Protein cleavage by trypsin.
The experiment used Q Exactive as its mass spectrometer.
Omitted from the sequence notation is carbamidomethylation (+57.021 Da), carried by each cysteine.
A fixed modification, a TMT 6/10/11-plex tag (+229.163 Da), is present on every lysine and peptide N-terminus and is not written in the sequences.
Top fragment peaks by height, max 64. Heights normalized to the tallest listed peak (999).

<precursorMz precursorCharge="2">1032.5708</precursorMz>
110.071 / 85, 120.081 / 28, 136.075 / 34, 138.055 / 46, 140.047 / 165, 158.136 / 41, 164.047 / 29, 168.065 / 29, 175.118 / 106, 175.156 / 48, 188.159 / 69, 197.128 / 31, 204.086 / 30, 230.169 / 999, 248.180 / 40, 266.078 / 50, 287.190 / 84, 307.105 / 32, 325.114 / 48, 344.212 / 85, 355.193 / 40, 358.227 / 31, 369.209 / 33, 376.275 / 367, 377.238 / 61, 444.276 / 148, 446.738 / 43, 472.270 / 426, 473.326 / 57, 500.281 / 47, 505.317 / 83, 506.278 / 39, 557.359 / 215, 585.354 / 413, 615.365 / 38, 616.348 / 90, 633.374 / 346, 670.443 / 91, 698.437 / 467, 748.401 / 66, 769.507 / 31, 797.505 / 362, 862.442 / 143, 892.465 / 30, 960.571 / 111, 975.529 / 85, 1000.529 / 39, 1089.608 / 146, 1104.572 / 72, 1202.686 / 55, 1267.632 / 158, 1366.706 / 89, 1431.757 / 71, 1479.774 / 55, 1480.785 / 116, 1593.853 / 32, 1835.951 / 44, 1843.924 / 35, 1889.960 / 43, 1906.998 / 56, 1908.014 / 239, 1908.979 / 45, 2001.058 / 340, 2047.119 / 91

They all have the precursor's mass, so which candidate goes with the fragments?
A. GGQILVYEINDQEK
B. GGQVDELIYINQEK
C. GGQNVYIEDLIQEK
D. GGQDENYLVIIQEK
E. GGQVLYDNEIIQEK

A. Per candidate, the matched b and y ions number 20 for A, 7 for B, 7 for C, 7 for D and 7 for E.

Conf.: confident
Interpreted peaks: imm Y (136.075), tag ion (230.169), b1 (287.190), b2 (344.212), y1 (376.275), a3 (444.276), b3 (472.270), y2 (505.317), a4 (557.359), b4 (585.354), y3-18 (615.365), y3-17 (616.348), y3 (633.374), a5 (670.443), b5 (698.437), y4 (748.401), a6 (769.507), b6 (797.505), y5 (862.442), b7 (960.571), y6 (975.529), b8 (1089.608), y7 (1104.572), b9 (1202.686), y8 (1267.632), y9 (1366.706), b11 (1431.757), y10 (1479.774)